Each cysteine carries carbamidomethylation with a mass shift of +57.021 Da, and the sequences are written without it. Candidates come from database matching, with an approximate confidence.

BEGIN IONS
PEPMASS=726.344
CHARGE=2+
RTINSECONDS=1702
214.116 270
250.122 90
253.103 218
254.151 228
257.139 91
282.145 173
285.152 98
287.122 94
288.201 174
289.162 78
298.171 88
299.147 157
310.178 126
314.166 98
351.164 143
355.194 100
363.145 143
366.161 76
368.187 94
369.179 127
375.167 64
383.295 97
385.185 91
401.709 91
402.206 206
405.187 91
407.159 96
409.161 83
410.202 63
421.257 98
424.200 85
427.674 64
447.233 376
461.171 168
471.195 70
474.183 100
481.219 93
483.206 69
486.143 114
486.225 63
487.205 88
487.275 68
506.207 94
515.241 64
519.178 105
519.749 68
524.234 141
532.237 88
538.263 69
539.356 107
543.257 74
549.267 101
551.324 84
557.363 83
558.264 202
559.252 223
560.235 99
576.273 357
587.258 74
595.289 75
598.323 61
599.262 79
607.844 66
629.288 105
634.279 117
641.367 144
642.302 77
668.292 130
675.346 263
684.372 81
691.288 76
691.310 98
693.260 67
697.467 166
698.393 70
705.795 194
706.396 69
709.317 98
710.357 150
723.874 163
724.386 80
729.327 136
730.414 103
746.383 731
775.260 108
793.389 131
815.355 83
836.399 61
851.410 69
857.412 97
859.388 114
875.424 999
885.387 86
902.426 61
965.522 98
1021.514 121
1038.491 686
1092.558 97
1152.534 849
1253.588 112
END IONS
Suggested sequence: EAVNYEAVEHYK
Confidence: confident
Mods: none | Formula: C65H94N16O22 | Bonds covered: 8 of 11 | Observed mass: 1450.673 Da
Marked peaks: 282.15 -> b3-H2O | 310.18 -> y2 | 447.23 -> y3 | 519.75 -> y8(2+) | 558.26 -> y4-H2O | 559.25 -> b5-H2O | 560.24 -> b5-NH3 | 576.27 -> y4 | 675.35 -> y5 | 746.38 -> y6 | 857.41 -> y7-H2O | 859.39 -> b8-NH3 | 875.42 -> y7 | 1038.49 -> y8 | 1152.53 -> y9

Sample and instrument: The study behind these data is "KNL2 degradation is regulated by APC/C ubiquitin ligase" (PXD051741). Organism(s): Arabidopsis thaliana. Experimental condition: extract: IgG bead affinity purification, in-gel tryptic digest. Cleaved with trypsin. The instrument used was maXis.